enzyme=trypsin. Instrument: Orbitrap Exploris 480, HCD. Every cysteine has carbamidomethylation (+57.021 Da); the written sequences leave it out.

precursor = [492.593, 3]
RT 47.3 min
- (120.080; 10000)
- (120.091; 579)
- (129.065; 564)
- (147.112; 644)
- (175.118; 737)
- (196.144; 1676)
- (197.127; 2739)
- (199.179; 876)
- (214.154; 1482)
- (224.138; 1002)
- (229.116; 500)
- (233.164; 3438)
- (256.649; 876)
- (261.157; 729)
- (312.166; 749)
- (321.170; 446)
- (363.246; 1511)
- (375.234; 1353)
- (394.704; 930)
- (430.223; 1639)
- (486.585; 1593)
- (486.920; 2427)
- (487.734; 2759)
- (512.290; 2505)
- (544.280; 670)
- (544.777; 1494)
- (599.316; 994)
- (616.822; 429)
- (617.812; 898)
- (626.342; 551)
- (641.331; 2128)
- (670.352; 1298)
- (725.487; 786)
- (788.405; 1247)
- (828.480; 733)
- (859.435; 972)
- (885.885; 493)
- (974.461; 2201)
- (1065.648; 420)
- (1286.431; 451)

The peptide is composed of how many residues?
12 residues long.

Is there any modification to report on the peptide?
No, there is none to report.

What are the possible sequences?
QLFLDAFEHSLR
Chance of being right: 0.99

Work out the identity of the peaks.
y1 175.118 | y3 375.234 | y4 512.290 | y4^2+ 256.649 | y5 641.331 | y5^2+ 321.170 | y6 788.405 | y6^2+ 394.704 | y7 859.435 | y7^2+ 430.223 | y8 974.461 | y8^2+ 487.734 | y9^2+ 544.280 | y10^2+ 617.812 | y5-18^2+ 312.166 | b2-18 224.138 | b5-18 599.316 | b6-18 670.352 | a2 214.154 | p-18^3+ 486.585 | p-17^3+ 486.920 | int(LD) 229.116 | int(LF-28) 233.164 | int(LF) 261.157 | imm(F) 120.080

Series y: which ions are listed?
y1, y3, y4, y5, y6, y7, y8, y9 and y10.

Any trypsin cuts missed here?
None present.